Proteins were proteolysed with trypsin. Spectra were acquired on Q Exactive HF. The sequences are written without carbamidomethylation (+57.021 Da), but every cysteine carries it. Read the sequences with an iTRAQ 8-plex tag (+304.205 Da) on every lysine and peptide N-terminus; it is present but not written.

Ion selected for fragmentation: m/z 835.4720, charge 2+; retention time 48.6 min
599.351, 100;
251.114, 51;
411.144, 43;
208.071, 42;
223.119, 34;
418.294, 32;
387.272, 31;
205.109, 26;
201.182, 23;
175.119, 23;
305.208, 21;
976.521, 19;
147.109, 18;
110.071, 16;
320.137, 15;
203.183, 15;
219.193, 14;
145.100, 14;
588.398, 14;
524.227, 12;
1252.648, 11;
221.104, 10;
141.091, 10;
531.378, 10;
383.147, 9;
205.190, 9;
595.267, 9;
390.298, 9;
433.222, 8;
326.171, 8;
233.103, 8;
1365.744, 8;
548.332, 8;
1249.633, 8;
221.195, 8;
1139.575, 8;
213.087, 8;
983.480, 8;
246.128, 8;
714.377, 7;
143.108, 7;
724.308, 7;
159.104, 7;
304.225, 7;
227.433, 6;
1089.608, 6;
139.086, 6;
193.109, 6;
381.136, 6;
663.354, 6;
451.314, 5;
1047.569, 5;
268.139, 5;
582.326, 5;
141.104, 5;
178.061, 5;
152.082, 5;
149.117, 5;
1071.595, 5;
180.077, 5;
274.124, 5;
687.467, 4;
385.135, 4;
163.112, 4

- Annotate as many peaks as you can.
  175.119  y1
387.272  y3
599.351  y5
714.377  y6
983.480  y9
1139.575  y11
1252.648  y12
418.294  b1
531.378  b2
588.398  b3
687.467  b4
1071.595  b8
582.326  y5-NH3
390.298  a1
326.171  PDL internal
385.135  GPDD internal

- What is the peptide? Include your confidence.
  ILGVGPDDPDLVR
Match probability: 99%

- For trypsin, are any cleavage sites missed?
  None present.

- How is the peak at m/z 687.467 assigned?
  The ion at m/z 687.467 is b4, corresponding to the first 4 residues (ILGV), charge 1+.

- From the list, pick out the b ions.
  b1, b2, b3, b4 and b8.

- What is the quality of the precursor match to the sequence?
  Theory gives m/z 835.4749; the error is then -3.5 ppm.